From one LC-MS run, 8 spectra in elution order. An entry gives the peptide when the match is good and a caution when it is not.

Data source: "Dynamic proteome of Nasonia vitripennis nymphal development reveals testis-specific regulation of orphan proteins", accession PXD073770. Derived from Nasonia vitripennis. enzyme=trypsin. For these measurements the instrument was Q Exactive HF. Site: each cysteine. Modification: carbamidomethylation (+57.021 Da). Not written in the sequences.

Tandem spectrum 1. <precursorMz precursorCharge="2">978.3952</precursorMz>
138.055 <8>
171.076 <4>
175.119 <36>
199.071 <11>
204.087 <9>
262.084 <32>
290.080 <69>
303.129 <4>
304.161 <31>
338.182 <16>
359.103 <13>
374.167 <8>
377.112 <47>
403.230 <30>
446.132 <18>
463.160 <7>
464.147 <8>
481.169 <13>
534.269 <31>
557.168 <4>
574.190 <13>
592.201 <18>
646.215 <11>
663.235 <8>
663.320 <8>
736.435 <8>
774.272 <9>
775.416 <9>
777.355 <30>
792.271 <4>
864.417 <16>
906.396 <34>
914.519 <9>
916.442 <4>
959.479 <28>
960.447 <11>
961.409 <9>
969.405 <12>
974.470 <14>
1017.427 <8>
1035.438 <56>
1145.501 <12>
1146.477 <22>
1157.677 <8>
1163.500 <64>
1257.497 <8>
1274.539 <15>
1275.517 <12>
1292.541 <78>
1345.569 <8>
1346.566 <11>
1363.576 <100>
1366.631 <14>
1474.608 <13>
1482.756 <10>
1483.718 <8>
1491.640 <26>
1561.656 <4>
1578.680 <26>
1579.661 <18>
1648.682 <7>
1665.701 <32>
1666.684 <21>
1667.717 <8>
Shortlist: {"CESSQAEQEENEMVER picked at isotope +1": 0.99}
Peaks accounted for:
138.055 <8> [?]
171.076 <4> [?]
175.119 <36> [y1]
199.071 <11> [?]
204.087 <9> [?]
262.084 <32> [a2]
290.080 <69> [b2]
303.129 <4> [SSQ internal]
304.161 <31> [y2]
338.182 <16> [?]
359.103 <13> [b3-H2O]
374.167 <8> [SSQA internal]
377.112 <47> [b3]
403.230 <30> [y3]
446.132 <18> [b4-H2O]
463.160 <7> [?]
464.147 <8> [b4]
481.169 <13> [?]
534.269 <31> [y4]
557.168 <4> [?]
574.190 <13> [b5-H2O]
592.201 <18> [b5]
646.215 <11> [b6-NH3]
663.235 <8> [b6]
663.320 <8> [?]
736.435 <8> [?]
774.272 <9> [b7-H2O]
775.416 <9> [?]
777.355 <30> [y6]
792.271 <4> [?]
864.417 <16> [?]
906.396 <34> [y7]
914.519 <9> [?]
916.442 <4> [?]
959.479 <28> [?]
960.447 <11> [?]
961.409 <9> [?]
969.405 <12> [?]
974.470 <14> [?]
1017.427 <8> [y8-H2O]
1035.438 <56> [y8]
1145.501 <12> [?]
1146.477 <22> [y9-NH3]
1157.677 <8> [?]
1163.500 <64> [y9]
1257.497 <8> [?]
1274.539 <15> [y10-H2O]
1275.517 <12> [y10-NH3]
1292.541 <78> [y10]
1345.569 <8> [y11-H2O]
1346.566 <11> [y11-H2O+i]
1363.576 <100> [y11]
1366.631 <14> [?]
1474.608 <13> [y12-NH3]
1482.756 <10> [?]
1483.718 <8> [?]
1491.640 <26> [y12]
1561.656 <4> [?]
1578.680 <26> [y13]
1579.661 <18> [?]
1648.682 <7> [y14-NH3]
1665.701 <32> [y14]
1666.684 <21> [?]
1667.717 <8> [?]

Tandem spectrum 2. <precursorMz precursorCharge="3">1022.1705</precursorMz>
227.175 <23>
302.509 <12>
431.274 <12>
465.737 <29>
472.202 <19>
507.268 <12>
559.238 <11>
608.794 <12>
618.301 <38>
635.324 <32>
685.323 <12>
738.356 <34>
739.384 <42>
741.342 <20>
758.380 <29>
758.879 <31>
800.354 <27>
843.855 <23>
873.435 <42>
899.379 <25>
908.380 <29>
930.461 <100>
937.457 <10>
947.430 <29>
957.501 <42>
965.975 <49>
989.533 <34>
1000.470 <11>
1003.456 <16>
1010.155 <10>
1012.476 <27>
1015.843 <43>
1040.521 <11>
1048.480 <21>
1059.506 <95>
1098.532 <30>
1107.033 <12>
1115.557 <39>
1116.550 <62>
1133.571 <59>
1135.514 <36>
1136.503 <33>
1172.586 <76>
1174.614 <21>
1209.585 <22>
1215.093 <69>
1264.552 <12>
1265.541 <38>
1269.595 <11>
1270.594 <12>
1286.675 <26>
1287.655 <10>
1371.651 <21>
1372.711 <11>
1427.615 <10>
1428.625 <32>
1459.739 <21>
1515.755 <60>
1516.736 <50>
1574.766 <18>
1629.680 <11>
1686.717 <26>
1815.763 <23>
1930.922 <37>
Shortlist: {"QLQHQPSQSVPTSADSSIIEGPTEDKQR picked at isotope +1": 0.90}
Peaks accounted for:
227.175 <23> [II internal]
302.509 <12> [?]
431.274 <12> [y3]
465.737 <29> [y8(2+)]
472.202 <19> [PTSAD internal]
507.268 <12> [b4]
559.238 <11> [PTSADS internal]
608.794 <12> [?]
618.301 <38> [b5-NH3]
635.324 <32> [b5]
685.323 <12> [?]
738.356 <34> [?]
739.384 <42> [?]
741.342 <20> [?]
758.380 <29> [y6-H2O]
758.879 <31> [?]
800.354 <27> [?]
843.855 <23> [?]
873.435 <42> [y7]
899.379 <25> [?]
908.380 <29> [?]
930.461 <100> [y8]
937.457 <10> [b18-H2O(2+)]
947.430 <29> [?]
957.501 <42> [?]
965.975 <49> [y18(2+)]
989.533 <34> [?]
1000.470 <11> [?]
1003.456 <16> [?]
1010.155 <10> [?]
1012.476 <27> [?]
1015.843 <43> [p-H2O(3+)]
1040.521 <11> [?]
1048.480 <21> [?]
1059.506 <95> [y9]
1098.532 <30> [?]
1107.033 <12> [?]
1115.557 <39> [b10-H2O]
1116.550 <62> [b10-NH3]
1133.571 <59> [b10]
1135.514 <36> [?]
1136.503 <33> [?]
1172.586 <76> [y10]
1174.614 <21> [?]
1209.585 <22> [?]
1215.093 <69> [y23(2+)]
1264.552 <12> [?]
1265.541 <38> [?]
1269.595 <11> [?]
1270.594 <12> [y24-NH3(2+)]
1286.675 <26> [?]
1287.655 <10> [?]
1371.651 <21> [?]
1372.711 <11> [y12]
1427.615 <10> [?]
1428.625 <32> [?]
1459.739 <21> [y13]
1515.755 <60> [?]
1516.736 <50> [?]
1574.766 <18> [y14]
1629.680 <11> [?]
1686.717 <26> [?]
1815.763 <23> [?]
1930.922 <37> [y18]

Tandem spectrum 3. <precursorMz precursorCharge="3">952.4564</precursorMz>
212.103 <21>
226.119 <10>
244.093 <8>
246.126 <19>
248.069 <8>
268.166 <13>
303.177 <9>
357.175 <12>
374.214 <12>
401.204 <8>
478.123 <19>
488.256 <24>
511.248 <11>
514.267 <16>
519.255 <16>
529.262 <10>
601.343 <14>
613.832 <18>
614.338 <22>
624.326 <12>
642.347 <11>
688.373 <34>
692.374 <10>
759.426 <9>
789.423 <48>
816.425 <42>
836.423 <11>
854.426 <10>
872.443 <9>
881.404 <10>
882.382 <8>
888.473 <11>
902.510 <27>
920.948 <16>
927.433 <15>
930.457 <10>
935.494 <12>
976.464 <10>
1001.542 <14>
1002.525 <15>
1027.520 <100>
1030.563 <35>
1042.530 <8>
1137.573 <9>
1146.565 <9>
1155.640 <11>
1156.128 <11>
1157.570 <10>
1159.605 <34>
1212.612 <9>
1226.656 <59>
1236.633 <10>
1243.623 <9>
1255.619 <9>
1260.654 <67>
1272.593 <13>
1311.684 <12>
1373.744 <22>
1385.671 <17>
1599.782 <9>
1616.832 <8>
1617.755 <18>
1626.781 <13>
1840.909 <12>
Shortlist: {"VMQSVGPNNPLVSCDDIPNPSIDAWK picked at isotope +2": 0.90}
Peaks accounted for:
212.103 <21> [?]
226.119 <10> [?]
244.093 <8> [?]
246.126 <19> [?]
248.069 <8> [?]
268.166 <13> [?]
303.177 <9> [?]
357.175 <12> [?]
374.214 <12> [?]
401.204 <8> [?]
478.123 <19> [SCDD internal]
488.256 <24> [?]
511.248 <11> [?]
514.267 <16> [y9(2+)]
519.255 <16> [y4]
529.262 <10> [?]
601.343 <14> [?]
613.832 <18> [?]
614.338 <22> [?]
624.326 <12> [?]
642.347 <11> [?]
688.373 <34> [?]
692.374 <10> [?]
759.426 <9> [?]
789.423 <48> [?]
816.425 <42> [y7]
836.423 <11> [?]
854.426 <10> [?]
872.443 <9> [?]
881.404 <10> [?]
882.382 <8> [?]
888.473 <11> [?]
902.510 <27> [?]
920.948 <16> [?]
927.433 <15> [b9]
930.457 <10> [y8]
935.494 <12> [?]
976.464 <10> [?]
1001.542 <14> [?]
1002.525 <15> [?]
1027.520 <100> [y9]
1030.563 <35> [?]
1042.530 <8> [?]
1137.573 <9> [b11]
1146.565 <9> [?]
1155.640 <11> [?]
1156.128 <11> [?]
1157.570 <10> [?]
1159.605 <34> [?]
1212.612 <9> [?]
1226.656 <59> [?]
1236.633 <10> [b12]
1243.623 <9> [?]
1255.619 <9> [y11]
1260.654 <67> [?]
1272.593 <13> [?]
1311.684 <12> [?]
1373.744 <22> [?]
1385.671 <17> [?]
1599.782 <9> [?]
1616.832 <8> [?]
1617.755 <18> [?]
1626.781 <13> [?]
1840.909 <12> [?]

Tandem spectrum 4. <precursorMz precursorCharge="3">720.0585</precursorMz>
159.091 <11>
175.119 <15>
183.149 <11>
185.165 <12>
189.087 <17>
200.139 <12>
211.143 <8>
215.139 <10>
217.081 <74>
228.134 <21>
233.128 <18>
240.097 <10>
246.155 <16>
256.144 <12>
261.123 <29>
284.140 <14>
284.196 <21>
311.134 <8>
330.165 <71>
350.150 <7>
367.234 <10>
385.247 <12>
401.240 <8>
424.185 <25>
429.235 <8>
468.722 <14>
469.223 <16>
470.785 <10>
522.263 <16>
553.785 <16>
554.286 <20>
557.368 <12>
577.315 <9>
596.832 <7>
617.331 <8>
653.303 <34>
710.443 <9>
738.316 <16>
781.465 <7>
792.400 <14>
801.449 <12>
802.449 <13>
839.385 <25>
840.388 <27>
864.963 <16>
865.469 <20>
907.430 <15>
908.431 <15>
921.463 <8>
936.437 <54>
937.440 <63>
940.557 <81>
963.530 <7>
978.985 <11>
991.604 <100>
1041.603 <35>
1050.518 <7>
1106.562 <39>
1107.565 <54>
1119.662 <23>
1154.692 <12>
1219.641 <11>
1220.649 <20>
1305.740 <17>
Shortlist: {"SELVPYYWQPLASHVVLR picked at isotope +1": 0.99}
Peaks accounted for:
159.091 <11> [imm W]
175.119 <15> [y1]
183.149 <11> [?]
185.165 <12> [?]
189.087 <17> [a2]
200.139 <12> [?]
211.143 <8> [?]
215.139 <10> [?]
217.081 <74> [b2]
228.134 <21> [?]
233.128 <18> [?]
240.097 <10> [?]
246.155 <16> [?]
256.144 <12> [?]
261.123 <29> [?]
284.140 <14> [?]
284.196 <21> [?]
311.134 <8> [?]
330.165 <71> [b3]
350.150 <7> [?]
367.234 <10> [?]
385.247 <12> [?]
401.240 <8> [a4]
424.185 <25> [PYY internal]
429.235 <8> [b4]
468.722 <14> [?]
469.223 <16> [?]
470.785 <10> [?]
522.263 <16> [?]
553.785 <16> [?]
554.286 <20> [?]
557.368 <12> [?]
577.315 <9> [?]
596.832 <7> [?]
617.331 <8> [?]
653.303 <34> [?]
710.443 <9> [?]
738.316 <16> [?]
781.465 <7> [y7]
792.400 <14> [?]
801.449 <12> [?]
802.449 <13> [?]
839.385 <25> [?]
840.388 <27> [?]
864.963 <16> [y14(2+)]
865.469 <20> [y14(2+)+i]
907.430 <15> [?]
908.431 <15> [?]
921.463 <8> [?]
936.437 <54> [?]
937.440 <63> [?]
940.557 <81> [?]
963.530 <7> [?]
978.985 <11> [?]
991.604 <100> [y9]
1041.603 <35> [?]
1050.518 <7> [?]
1106.562 <39> [?]
1107.565 <54> [?]
1119.662 <23> [y10]
1154.692 <12> [?]
1219.641 <11> [?]
1220.649 <20> [?]
1305.740 <17> [y11]

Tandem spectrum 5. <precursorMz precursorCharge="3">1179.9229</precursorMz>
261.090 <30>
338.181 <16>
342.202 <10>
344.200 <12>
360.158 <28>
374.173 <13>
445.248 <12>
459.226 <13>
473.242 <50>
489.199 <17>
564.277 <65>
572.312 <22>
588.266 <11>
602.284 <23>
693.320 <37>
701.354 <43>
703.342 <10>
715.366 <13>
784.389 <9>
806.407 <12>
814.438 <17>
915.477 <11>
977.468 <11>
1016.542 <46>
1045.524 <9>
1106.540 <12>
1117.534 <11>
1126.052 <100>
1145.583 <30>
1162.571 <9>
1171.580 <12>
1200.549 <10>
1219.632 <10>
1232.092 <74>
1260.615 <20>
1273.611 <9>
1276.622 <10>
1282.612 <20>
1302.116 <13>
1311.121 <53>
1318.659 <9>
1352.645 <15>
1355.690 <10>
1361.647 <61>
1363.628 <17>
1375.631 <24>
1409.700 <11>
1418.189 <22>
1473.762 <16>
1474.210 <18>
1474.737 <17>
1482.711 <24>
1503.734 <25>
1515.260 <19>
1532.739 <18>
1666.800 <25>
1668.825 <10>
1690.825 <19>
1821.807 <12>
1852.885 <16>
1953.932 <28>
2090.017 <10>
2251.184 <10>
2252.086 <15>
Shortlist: {"VIMEVEITGTPDPTVTWYKDDEPLIEPEYR picked at isotope +2": 0.99}
Peaks accounted for:
261.090 <30> [ME internal]
338.181 <16> [y2]
342.202 <10> [VEI internal]
344.200 <12> [b3]
360.158 <28> [MEV internal]
374.173 <13> [IME internal]
445.248 <12> [a4]
459.226 <13> [?]
473.242 <50> [b4]
489.199 <17> [MEVE internal]
564.277 <65> [y4]
572.312 <22> [b5]
588.266 <11> [?]
602.284 <23> [?]
693.320 <37> [y5]
701.354 <43> [b6]
703.342 <10> [?]
715.366 <13> [?]
784.389 <9> [?]
806.407 <12> [y6]
814.438 <17> [b7]
915.477 <11> [b8]
977.468 <11> [y15(2+)]
1016.542 <46> [y8]
1045.524 <9> [?]
1106.540 <12> [?]
1117.534 <11> [y18-NH3(2+)]
1126.052 <100> [y18(2+)]
1145.583 <30> [y9]
1162.571 <9> [?]
1171.580 <12> [?]
1200.549 <10> [?]
1219.632 <10> [?]
1232.092 <74> [y20(2+)]
1260.615 <20> [y10]
1273.611 <9> [y21-H2O(2+)]
1276.622 <10> [?]
1282.612 <20> [y21(2+)]
1302.116 <13> [y22-H2O(2+)]
1311.121 <53> [y22(2+)]
1318.659 <9> [?]
1352.645 <15> [y23-H2O(2+)]
1355.690 <10> [?]
1361.647 <61> [y23(2+)]
1363.628 <17> [?]
1375.631 <24> [y11]
1409.700 <11> [?]
1418.189 <22> [y24(2+)]
1473.762 <16> [?]
1474.210 <18> [y25-NH3(2+)]
1474.737 <17> [?]
1482.711 <24> [y25(2+)]
1503.734 <25> [y12]
1515.260 <19> [?]
1532.739 <18> [?]
1666.800 <25> [y13]
1668.825 <10> [?]
1690.825 <19> [?]
1821.807 <12> [?]
1852.885 <16> [y14]
1953.932 <28> [y15]
2090.017 <10> [?]
2251.184 <10> [?]
2252.086 <15> [?]

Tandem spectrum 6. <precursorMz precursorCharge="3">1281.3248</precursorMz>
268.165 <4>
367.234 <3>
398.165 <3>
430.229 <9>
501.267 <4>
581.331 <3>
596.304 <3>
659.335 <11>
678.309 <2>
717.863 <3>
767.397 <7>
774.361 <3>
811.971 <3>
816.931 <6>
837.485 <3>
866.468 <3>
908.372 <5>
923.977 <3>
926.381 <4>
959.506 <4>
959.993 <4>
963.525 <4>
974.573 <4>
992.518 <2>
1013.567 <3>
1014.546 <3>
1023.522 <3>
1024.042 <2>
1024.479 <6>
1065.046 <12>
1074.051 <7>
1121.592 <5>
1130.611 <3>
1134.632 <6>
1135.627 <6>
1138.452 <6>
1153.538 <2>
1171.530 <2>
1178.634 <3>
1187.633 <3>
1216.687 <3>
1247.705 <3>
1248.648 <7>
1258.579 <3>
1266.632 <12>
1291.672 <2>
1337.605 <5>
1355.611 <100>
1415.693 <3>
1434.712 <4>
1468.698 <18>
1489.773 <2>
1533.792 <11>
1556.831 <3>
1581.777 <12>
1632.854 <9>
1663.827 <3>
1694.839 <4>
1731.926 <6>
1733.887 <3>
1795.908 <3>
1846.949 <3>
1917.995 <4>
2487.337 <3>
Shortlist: {"LEGLSGIHGVSSEPAVVVDAQTLLIPSFSYDGTAPDAK picked at isotope +1": 0.98}
Peaks accounted for:
268.165 <4> [PAV internal]
367.234 <3> [PAVV internal]
398.165 <3> [?]
430.229 <9> [y4]
501.267 <4> [y5]
581.331 <3> [PAVVVD internal]
596.304 <3> [?]
659.335 <11> [y7]
678.309 <2> [y13(2+)]
717.863 <3> [b15(2+)]
767.397 <7> [b16(2+)]
774.361 <3> [y8]
811.971 <3> [?]
816.931 <6> [b17(2+)]
837.485 <3> [?]
866.468 <3> [b18(2+)]
908.372 <5> [?]
923.977 <3> [b19(2+)]
926.381 <4> [?]
959.506 <4> [b20(2+)]
959.993 <4> [?]
963.525 <4> [b10]
974.573 <4> [?]
992.518 <2> [?]
1013.567 <3> [?]
1014.546 <3> [?]
1023.522 <3> [b21(2+)]
1024.042 <2> [?]
1024.479 <6> [?]
1065.046 <12> [b22-H2O(2+)]
1074.051 <7> [b22(2+)]
1121.592 <5> [b23-H2O(2+)]
1130.611 <3> [?]
1134.632 <6> [?]
1135.627 <6> [?]
1138.452 <6> [?]
1153.538 <2> [?]
1171.530 <2> [y11]
1178.634 <3> [?]
1187.633 <3> [?]
1216.687 <3> [?]
1247.705 <3> [?]
1248.648 <7> [?]
1258.579 <3> [?]
1266.632 <12> [b13]
1291.672 <2> [?]
1337.605 <5> [y13-H2O]
1355.611 <100> [y13]
1415.693 <3> [?]
1434.712 <4> [b15]
1468.698 <18> [y14]
1489.773 <2> [?]
1533.792 <11> [b16]
1556.831 <3> [?]
1581.777 <12> [y15]
1632.854 <9> [b17]
1663.827 <3> [?]
1694.839 <4> [?]
1731.926 <6> [b18]
1733.887 <3> [?]
1795.908 <3> [y17]
1846.949 <3> [b19]
1917.995 <4> [b20]
2487.337 <3> [?]

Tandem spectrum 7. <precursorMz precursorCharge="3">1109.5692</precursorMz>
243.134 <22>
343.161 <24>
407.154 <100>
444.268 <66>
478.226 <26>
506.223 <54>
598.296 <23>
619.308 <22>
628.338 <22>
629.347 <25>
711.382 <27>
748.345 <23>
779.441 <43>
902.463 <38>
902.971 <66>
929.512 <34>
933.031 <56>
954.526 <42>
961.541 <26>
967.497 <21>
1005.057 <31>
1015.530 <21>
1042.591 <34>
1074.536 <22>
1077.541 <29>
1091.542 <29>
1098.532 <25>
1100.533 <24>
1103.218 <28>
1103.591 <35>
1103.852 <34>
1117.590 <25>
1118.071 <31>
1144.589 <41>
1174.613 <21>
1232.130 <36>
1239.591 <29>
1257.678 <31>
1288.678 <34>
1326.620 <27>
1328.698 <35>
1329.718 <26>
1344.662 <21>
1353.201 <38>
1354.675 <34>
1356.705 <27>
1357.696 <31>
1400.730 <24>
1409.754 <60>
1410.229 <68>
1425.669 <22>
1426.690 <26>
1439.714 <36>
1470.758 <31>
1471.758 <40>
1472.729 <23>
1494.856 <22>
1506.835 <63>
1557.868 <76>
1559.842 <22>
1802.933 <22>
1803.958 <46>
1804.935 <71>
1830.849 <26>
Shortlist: {"EGEGMWQQQELSGPPLPYAALIDELKPATR picked at isotope +2": 0.55, "none of these": 0.45}
Peaks accounted for:
243.134 <22> [?]
343.161 <24> [?]
407.154 <100> [?]
444.268 <66> [?]
478.226 <26> [?]
506.223 <54> [?]
598.296 <23> [?]
619.308 <22> [?]
628.338 <22> [?]
629.347 <25> [?]
711.382 <27> [?]
748.345 <23> [?]
779.441 <43> [y14(2+)]
902.463 <38> [?]
902.971 <66> [?]
929.512 <34> [y8]
933.031 <56> [y17(2+)]
954.526 <42> [?]
961.541 <26> [y18(2+)]
967.497 <21> [?]
1005.057 <31> [y19(2+)]
1015.530 <21> [?]
1042.591 <34> [y9]
1074.536 <22> [?]
1077.541 <29> [?]
1091.542 <29> [?]
1098.532 <25> [?]
1100.533 <24> [?]
1103.218 <28> [p-NH3(3+)]
1103.591 <35> [?]
1103.852 <34> [?]
1117.590 <25> [?]
1118.071 <31> [?]
1144.589 <41> [?]
1174.613 <21> [?]
1232.130 <36> [?]
1239.591 <29> [?]
1257.678 <31> [?]
1288.678 <34> [?]
1326.620 <27> [?]
1328.698 <35> [?]
1329.718 <26> [?]
1344.662 <21> [?]
1353.201 <38> [?]
1354.675 <34> [?]
1356.705 <27> [?]
1357.696 <31> [?]
1400.730 <24> [?]
1409.754 <60> [?]
1410.229 <68> [?]
1425.669 <22> [?]
1426.690 <26> [?]
1439.714 <36> [?]
1470.758 <31> [?]
1471.758 <40> [?]
1472.729 <23> [?]
1494.856 <22> [?]
1506.835 <63> [?]
1557.868 <76> [y14]
1559.842 <22> [?]
1802.933 <22> [?]
1803.958 <46> [?]
1804.935 <71> [?]
1830.849 <26> [?]

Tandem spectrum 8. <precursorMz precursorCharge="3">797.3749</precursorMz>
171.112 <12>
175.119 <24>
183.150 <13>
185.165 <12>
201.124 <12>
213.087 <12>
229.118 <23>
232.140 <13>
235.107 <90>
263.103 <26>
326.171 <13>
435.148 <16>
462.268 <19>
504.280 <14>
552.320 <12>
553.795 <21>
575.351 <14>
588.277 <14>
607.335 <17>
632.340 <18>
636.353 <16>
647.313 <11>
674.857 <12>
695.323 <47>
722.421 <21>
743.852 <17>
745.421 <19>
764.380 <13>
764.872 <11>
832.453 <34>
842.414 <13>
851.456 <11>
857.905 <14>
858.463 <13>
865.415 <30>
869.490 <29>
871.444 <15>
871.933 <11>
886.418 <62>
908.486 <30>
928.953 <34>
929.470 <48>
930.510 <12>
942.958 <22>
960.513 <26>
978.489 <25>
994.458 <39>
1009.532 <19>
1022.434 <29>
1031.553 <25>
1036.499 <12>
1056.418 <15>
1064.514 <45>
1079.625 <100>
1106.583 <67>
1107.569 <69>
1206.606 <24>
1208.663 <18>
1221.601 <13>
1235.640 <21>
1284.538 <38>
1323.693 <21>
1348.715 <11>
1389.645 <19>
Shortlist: none found